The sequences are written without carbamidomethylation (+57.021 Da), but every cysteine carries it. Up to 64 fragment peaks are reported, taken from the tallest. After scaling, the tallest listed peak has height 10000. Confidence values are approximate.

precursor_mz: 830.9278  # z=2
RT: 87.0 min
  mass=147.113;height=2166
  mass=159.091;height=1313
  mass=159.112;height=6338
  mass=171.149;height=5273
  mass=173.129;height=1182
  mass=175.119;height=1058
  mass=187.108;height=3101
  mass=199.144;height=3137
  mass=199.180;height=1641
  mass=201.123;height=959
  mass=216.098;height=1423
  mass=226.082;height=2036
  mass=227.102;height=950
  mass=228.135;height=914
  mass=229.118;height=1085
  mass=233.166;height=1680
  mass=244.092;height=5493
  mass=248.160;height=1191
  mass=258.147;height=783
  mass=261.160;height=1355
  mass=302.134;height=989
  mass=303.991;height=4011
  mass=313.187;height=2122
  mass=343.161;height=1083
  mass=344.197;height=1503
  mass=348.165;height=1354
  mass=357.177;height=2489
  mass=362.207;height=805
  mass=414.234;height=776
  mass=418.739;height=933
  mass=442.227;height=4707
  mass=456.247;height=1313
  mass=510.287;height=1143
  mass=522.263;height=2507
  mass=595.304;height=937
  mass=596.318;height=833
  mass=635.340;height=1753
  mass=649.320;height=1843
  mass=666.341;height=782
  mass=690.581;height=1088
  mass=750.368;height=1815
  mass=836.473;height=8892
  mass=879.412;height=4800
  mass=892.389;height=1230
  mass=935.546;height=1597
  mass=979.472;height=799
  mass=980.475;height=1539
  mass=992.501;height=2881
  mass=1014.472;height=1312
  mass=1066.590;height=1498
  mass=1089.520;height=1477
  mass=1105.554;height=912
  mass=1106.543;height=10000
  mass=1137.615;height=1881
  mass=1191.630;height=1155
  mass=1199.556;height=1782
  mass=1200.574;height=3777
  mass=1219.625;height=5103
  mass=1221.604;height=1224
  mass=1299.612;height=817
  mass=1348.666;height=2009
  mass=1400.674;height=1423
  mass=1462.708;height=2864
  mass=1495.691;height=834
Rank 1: unknown

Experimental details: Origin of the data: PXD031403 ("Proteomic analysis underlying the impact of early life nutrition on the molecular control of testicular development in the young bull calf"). The sample originates from Bos taurus. Recorded for this sample: material: testes parenchyma. The peptides result from digestion with trypsin. Measured on Q Exactive (HCD).